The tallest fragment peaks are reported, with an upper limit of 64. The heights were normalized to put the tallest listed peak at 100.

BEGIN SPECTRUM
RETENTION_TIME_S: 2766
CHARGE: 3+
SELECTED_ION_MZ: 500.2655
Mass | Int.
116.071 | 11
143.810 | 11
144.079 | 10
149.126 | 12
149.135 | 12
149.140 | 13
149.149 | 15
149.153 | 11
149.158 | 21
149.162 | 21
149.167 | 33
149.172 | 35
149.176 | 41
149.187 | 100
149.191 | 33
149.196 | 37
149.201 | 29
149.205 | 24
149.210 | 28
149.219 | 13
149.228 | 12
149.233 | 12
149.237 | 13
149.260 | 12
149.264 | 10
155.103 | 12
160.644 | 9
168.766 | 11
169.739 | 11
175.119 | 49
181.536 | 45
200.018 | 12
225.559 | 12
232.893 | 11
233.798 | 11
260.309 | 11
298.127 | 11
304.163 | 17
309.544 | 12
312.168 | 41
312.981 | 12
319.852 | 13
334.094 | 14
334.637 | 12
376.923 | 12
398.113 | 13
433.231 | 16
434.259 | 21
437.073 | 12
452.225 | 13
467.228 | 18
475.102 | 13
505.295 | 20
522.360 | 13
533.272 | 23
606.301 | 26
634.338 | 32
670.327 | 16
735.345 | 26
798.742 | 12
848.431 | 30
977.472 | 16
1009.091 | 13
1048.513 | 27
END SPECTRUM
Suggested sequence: [TMTpro]-EAEIEYRER 0.99
Modified residues: a TMTpro tag on the N-terminus | Elemental formula: C58[13C]7H104N16[15N]2O22 | Mass error: -0.1 ppm | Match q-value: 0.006 | Protein: Proton-coupled zinc antiporter SLC30A9, mitochondrial (Slc30a9, Q5IRJ6) | Location: 195-203 | Protein's organism: Mus musculus | Precursor neutral mass: 1497.775 Da
Ions assigned:
175.12: y1
304.16: y2
312.17: y4++
433.23: y6++
434.26: b1
505.30: b2
533.27: y8++
606.30: y4-NH3
634.34: b3
735.35: y5-NH3
848.43: y6-NH3
977.47: y7-NH3
1048.51: y8-NH3

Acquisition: Sample from Mus musculus. The sample: strain: Ts65Dn x B6C3F1 offspring; material: cerebral cortex synaptic fraction; extract: Triton-insoluble synaptic fraction. The digest was prepared with trypsin. Analysis was carried out on Orbitrap Fusion.